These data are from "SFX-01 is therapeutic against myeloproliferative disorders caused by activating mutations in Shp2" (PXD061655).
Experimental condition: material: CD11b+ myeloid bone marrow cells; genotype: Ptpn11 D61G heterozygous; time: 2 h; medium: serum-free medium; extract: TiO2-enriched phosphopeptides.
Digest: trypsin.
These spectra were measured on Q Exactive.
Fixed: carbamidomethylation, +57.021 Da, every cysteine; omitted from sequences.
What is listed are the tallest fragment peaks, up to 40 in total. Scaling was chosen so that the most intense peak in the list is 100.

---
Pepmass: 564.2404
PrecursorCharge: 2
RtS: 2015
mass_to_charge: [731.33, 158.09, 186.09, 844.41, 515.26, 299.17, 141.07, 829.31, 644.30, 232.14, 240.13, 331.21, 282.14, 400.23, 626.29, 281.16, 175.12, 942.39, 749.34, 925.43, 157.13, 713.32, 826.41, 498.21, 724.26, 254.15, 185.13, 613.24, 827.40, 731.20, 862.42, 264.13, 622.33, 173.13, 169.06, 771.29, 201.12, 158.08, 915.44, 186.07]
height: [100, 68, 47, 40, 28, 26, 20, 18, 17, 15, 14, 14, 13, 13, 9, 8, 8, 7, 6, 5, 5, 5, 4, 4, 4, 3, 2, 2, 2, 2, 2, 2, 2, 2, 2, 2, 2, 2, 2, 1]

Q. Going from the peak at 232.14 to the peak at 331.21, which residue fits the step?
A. The separation is 99.07, consistent with valine (V) at residue mass 99.07.

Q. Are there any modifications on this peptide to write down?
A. Yes. Reportable: phosphorylation on S7.

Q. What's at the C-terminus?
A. Arginine, R.

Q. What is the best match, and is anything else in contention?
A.
1) NALSEDS(+79.97)VGR (99%)

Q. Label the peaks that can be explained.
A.
ion	m/z
y1 +R	175.12
y2 +G	232.14
y3 +V	331.21
y5 +DS(+79.97)	613.24
y7 +SE	829.31
y8 +L	942.39
b2 +NA	186.09
b3 +L	299.17
y4-H3PO4	400.23
y6-H3PO4	644.30
y6-H2O	724.26
y7-H3PO4	731.33
y8-H3PO4	844.41
y9-H3PO4	915.44
b2-NH3	169.06
b3-H2O	281.16
b3-NH3	282.14
a2	158.09
precursor-H3PO4^2	515.26
internal AL-CO	157.13
internal LS-CO	173.13
internal AL	185.13
internal LS	201.12

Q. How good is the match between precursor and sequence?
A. Using the theoretical m/z of 564.2401, one obtains an error of +0.6 ppm.